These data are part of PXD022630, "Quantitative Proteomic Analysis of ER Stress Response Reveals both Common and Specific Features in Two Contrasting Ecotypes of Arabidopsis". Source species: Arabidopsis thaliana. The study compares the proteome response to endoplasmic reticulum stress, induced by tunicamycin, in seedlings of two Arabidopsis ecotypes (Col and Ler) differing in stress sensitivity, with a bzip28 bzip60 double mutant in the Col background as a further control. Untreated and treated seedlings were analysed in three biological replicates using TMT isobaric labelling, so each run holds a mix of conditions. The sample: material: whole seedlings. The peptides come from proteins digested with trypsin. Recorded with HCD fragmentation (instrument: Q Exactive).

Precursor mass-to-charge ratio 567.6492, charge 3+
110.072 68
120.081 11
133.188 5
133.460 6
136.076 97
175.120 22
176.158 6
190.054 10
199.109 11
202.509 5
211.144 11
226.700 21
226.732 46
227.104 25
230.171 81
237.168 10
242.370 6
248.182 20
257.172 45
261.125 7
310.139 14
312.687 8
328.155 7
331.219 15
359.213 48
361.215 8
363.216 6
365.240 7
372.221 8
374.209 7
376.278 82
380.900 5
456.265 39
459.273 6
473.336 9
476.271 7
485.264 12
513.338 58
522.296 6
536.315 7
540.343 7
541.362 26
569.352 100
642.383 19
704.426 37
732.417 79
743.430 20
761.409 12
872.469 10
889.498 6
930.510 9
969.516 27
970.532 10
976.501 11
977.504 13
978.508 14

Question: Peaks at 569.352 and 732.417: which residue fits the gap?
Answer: The match is tyrosine (Y): gap 163.065, residue mass 163.063.

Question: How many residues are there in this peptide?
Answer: 10 amino acid residues.

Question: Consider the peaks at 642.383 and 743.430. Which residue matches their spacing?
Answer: Peak-to-peak difference 101.047; matches threonine (T), residue mass 101.048.

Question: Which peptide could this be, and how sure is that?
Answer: [+229.1629]-EPLYPETEHK[+229.1629], probability 0.90

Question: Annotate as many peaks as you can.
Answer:
569.35 → b3
136.08 → immonium Y
376.28 → y1
230.17 → whole tag
732.42 → b4
110.07 → immonium H
513.34 → y2
359.21 → b1
257.17 → y2++
456.27 → b2
704.43 → a4
969.52 → y6
541.36 → a3
227.10 → internal-PE
743.43 → y4
642.38 → y3
331.22 → a1
310.14 → internal-PET-H2O
485.26 → y6++
199.11 → internal-PE-CO
211.14 → internal-PL
872.47 → y5
970.53 → y6 isotope
312.69 → y3-H2O++
372.22 → y4++
328.16 → internal-PET
261.13 → internal-YP
374.21 → internal-PLY
363.22 → y4-H2O++

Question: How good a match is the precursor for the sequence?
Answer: The theoretical value, m/z 567.6468, yields a relative error of +4.2 ppm.

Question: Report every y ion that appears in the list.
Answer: y1, y2, y3, y4, y5 and y6.

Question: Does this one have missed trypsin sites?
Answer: Zero missed sites.